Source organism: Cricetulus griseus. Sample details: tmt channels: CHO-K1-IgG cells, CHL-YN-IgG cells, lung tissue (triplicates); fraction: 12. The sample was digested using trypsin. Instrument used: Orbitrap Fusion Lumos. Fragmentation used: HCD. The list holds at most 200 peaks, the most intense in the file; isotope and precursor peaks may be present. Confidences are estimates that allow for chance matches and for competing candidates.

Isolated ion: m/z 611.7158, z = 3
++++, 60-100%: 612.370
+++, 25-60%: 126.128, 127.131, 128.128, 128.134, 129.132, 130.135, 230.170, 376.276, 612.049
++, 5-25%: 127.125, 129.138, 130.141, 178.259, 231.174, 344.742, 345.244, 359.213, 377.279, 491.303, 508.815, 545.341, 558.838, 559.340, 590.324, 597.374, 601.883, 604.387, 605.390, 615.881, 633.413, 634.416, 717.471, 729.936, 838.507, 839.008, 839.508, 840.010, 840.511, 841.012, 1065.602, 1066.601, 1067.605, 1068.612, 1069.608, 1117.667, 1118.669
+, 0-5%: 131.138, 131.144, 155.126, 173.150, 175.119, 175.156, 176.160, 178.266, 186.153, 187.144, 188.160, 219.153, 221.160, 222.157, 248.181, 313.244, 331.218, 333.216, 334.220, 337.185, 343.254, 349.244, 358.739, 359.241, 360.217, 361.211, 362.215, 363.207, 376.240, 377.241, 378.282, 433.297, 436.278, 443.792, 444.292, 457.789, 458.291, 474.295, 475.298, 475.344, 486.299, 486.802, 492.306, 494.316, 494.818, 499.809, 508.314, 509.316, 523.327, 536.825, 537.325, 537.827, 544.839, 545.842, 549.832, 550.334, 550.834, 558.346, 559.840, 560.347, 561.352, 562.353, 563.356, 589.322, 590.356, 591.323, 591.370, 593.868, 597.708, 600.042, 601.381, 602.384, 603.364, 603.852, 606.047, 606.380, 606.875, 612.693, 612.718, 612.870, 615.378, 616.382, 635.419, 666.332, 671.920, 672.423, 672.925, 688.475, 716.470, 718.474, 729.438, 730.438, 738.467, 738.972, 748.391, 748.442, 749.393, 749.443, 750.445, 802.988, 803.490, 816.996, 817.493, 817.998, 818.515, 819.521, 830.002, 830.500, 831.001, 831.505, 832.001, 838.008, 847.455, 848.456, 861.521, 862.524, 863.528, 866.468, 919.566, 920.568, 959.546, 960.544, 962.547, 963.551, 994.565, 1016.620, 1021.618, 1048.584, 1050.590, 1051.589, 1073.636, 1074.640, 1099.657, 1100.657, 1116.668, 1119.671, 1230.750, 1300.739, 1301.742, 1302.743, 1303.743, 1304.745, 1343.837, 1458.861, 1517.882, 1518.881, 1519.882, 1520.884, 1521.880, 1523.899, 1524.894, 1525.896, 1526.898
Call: (tmt)-EK(tmt)PTTTLLDK(tmt)
Match probability: 99%
PTMs: a TMT 6/10/11-plex tag on the N-terminus, a TMT 6/10/11-plex tag on K2 and a TMT 6/10/11-plex tag on K10
Precursor error: +1.5 ppm
Neutral mass: 1832.126 Da
Order not fixed by the main ion series: P3-T4
Peak labels:
127.131 tag reporter
230.170 whole tag
130.135 tag reporter
129.132 tag reporter
128.134 tag reporter
126.128 tag reporter
376.276 y1
128.128 tag reporter
129.138 tag reporter
127.125 tag reporter
130.141 tag reporter
559.340 y8++
604.387 y3
491.303 y2
377.279 y1 iso1
558.838 b6++
717.471 y4
605.390 y3 iso1
359.213 b1
1117.667 y8
231.174 whole tag iso1
508.815 b5++ iso1
358.739 b2++
559.840 y8++ iso1
492.306 y2 iso1
508.314 b5++
716.470 b2
718.474 y4 iso1
615.378 b7++
550.334 b6-H2O++ iso1
458.291 b4++ iso1
457.789 b4++
331.218 a1
818.515 y5
549.832 b6-H2O++
131.138 tag reporter
359.241 b2++ iso1
919.566 y6
560.347 y8++ iso2
920.568 y6 iso1
131.144 tag reporter
360.217 b1 iso1
671.920 b8++
729.438 b9++
1116.668 b6
688.475 a2
509.316 b5++ iso2
378.282 y1 iso2
550.834 b6-H2O++ iso2
Likely also present: (tmt)-MLDGTVK(tmt), 2+, precursor 611.37. Ions: b2 474.295, y2 475.344, b3 589.322, y4 633.413, y5 748.442, y6 861.521